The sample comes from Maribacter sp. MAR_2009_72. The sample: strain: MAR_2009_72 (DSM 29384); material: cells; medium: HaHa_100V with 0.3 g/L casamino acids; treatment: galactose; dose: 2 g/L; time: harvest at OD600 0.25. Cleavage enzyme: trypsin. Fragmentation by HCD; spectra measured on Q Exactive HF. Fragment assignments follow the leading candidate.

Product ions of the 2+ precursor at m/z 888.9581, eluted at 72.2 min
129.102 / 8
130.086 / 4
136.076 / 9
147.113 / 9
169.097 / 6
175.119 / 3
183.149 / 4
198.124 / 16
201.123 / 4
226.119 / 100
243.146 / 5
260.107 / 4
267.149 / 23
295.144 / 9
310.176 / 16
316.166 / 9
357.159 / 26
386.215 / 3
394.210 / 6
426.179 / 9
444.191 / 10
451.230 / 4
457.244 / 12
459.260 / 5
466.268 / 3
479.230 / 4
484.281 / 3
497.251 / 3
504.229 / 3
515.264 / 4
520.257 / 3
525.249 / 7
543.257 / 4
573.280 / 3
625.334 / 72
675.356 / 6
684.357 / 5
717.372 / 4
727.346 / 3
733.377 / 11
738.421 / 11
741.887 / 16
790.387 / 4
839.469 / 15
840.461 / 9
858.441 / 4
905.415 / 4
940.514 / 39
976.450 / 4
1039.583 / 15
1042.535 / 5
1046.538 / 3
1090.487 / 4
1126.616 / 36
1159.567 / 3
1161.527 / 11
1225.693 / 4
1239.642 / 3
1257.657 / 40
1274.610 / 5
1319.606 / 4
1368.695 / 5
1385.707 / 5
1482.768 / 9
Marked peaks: {"147.113": "y1", "310.176": "y2", "457.244": "y3", "625.334": "y5", "738.421": "y6", "839.469": "y7", "940.514": "y8", "1039.583": "y9", "1126.616": "y10", "1257.657": "y11", "1385.707": "y12", "1482.768": "y13", "741.887": "y13^2", "295.144": "b2", "520.257": "b4", "129.102": "y1-H2O", "130.086": "y1-NH3", "1239.642": "y11-H2O", "1368.695": "y12-NH3", "684.357": "y12-H2O^2", "733.377": "y13-NH3^2", "267.149": "a2", "169.097": "PA internal", "198.124": "PQ-CO internal", "201.123": "VT internal", "226.119": "PQ internal", "260.107": "QM internal", "316.166": "PAF internal", "357.159": "PQM internal", "444.191": "PQMS internal", "479.230": "PAFY internal", "504.229": "FPQM internal", "543.257": "PQMSV internal", "136.076": "immonium Y"}
Best match: FFPQMSVTTLPAFYK (99%)
Modified residues: none
Calculated mass: 1775.8957 Da
Precursor error: +3.4 ppm
Intensity explained: 80%
Cleavages seen: 12 of 14